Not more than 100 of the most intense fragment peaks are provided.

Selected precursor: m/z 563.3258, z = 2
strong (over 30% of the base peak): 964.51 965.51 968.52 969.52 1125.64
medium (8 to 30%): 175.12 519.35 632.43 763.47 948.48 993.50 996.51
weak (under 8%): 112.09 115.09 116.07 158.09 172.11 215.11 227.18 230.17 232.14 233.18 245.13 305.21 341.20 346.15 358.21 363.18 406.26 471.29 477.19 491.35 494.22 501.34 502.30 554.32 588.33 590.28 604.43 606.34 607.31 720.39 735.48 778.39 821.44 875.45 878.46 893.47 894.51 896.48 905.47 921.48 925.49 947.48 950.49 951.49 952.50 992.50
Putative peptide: (tmtpro)-TILMMGR
Probability correct: 0.99
Also possible: nothing close
Molecular formula: C42[13C]7H89N11[15N]2O12S2
Matched intensity: 35%
Organism: Rattus norvegicus
Observed mass: 1124.637 Da
Peak annotations: 1125.64 precursor | 632.43 b3 | 763.47 b4 | 175.12 y1 | 519.35 b2 | 346.15 y3-17 | 406.26 b1 | 215.11 y2-17 | 158.09 y1-17 | 720.39 y6 | 607.31 y5 | 494.22 y4 | 232.14 y2 | 112.09 imm R-17 | 363.18 y3 | 305.21 intact tag | 477.19 y4-17 | 894.51 b5 | 604.43 a3 | 735.48 a4 | 590.28 y5-17 | 491.35 a2 | 501.34 b2-18 | 554.32 precursor-18^2

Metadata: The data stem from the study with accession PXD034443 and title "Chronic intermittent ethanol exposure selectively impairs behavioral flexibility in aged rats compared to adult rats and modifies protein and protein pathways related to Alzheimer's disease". Sample origin: Rattus norvegicus. Peptides were produced with trypsin as the protease. Acquisition was done on Q Exactive HF.